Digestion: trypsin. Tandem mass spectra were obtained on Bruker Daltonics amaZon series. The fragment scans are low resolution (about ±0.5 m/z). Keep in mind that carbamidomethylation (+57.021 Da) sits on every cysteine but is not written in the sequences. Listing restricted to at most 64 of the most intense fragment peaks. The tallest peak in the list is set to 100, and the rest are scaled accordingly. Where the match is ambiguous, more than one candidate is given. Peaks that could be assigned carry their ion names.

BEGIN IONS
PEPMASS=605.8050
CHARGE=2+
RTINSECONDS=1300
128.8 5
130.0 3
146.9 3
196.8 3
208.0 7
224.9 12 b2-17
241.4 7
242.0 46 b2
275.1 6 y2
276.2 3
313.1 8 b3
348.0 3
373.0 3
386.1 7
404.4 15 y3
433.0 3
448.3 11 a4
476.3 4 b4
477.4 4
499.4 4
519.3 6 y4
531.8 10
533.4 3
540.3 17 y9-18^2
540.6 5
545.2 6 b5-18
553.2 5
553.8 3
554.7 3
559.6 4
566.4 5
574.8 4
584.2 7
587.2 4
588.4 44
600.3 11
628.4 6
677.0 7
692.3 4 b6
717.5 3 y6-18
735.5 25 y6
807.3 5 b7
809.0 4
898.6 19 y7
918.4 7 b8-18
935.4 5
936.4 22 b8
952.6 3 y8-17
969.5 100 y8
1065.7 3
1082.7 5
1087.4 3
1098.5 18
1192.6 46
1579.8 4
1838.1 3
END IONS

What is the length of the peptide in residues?
A total of 10 residues.

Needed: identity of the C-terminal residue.
Lysine (K).

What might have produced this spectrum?
  LQAYSEDEKK 0.99